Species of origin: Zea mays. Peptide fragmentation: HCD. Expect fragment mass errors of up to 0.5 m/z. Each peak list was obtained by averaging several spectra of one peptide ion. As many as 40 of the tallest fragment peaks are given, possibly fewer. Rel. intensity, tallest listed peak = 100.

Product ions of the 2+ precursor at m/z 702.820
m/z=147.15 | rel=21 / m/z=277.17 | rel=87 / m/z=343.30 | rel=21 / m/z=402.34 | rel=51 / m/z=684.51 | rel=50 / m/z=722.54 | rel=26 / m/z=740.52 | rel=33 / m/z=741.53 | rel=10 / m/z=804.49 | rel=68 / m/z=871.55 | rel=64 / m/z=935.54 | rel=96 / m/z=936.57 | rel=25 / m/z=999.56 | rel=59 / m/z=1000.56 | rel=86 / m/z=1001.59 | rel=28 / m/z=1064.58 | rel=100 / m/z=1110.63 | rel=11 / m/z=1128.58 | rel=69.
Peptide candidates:
#1 IYEMM[Oxidation]TM[Oxidation]ALGGR | possible, 60%
#2 IYEM[Oxidation]M[Oxidation]TMALGGR | unlikely, 15%
#3 IYEM[Oxidation]MTM[Oxidation]ALGGR | unlikely, 15%
Positional isomers that this scan does not fully resolve.
Assigned peaks (top candidate): 402.34 y(4), 999.56 y(9), 1128.58 y(10), 277.17 b(2), 684.51 b(5), 1110.63 y(10)-H2O